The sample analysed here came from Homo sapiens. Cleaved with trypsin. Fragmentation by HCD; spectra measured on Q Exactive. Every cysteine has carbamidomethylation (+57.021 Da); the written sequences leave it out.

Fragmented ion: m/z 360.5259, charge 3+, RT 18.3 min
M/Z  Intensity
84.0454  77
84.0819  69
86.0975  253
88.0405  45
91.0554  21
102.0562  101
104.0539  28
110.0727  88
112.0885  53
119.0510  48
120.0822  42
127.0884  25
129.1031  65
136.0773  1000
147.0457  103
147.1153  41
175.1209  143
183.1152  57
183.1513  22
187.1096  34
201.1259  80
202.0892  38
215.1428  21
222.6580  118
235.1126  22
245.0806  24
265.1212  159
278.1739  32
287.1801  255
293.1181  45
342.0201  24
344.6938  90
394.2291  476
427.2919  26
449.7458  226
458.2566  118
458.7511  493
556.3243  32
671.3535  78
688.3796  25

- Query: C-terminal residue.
  R = arginine.

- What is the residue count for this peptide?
  Number of residues: 8.

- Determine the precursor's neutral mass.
  Mass (neutral) 1078.556 Da, computed as (m/z − 1.00728) × 3.

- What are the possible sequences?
  YEVDELRR
Conf.: 0.99

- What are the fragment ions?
  y1 175.12; y3++ 222.66; y4++ 287.18; y5 688.38; y5++ 344.69; y6++ 394.23; y7++ 458.75; b2 293.12; y4-NH3 556.32; y4-H2O++ 278.17; y5-NH3 671.35; y7-H2O++ 449.75; a2 265.12; int(DE) 245.08; Imm-E-H2O 84.05; Imm-L/I 86.10; Imm-D 88.04; Imm-E 102.06; Imm-R-NH3 112.09; Imm-Y 136.08

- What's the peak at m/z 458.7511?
  At m/z 458.7511: y7++, corresponding to the last 7 residues (EVDELRR), charge 2+.

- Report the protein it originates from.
  Probable ATP-dependent RNA helicase DDX17 (DDX17, Q92841), residues 147 to 154.

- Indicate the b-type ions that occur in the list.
  b2.